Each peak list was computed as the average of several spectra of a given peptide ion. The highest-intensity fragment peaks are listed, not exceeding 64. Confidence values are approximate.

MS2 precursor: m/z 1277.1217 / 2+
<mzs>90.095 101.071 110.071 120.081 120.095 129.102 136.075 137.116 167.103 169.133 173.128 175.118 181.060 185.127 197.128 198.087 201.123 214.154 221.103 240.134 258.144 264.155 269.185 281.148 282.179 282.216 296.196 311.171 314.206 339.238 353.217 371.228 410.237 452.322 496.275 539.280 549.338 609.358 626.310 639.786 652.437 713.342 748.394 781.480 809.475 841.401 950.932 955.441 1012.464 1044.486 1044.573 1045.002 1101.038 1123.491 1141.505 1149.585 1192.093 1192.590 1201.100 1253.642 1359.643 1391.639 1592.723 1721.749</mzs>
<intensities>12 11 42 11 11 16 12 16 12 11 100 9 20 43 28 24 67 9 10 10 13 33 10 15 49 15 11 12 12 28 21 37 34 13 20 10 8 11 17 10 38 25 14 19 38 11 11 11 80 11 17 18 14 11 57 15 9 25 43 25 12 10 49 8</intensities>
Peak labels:
  201.123 b(2) +SI
  314.206 b(3) +I
  371.228 b(4) +G
  296.196 b(3)-H2O
  353.217 b(4)-H2O
  173.128 a(2)
  101.071 imm Q
  110.071 imm H
Best candidate: SIIGLM[+57.0215]IESNIHEGNQSSEQPR[+57.0215] (55%)

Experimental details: Sampled organism(s): Escherichia coli. Fragmentation technique: HCD.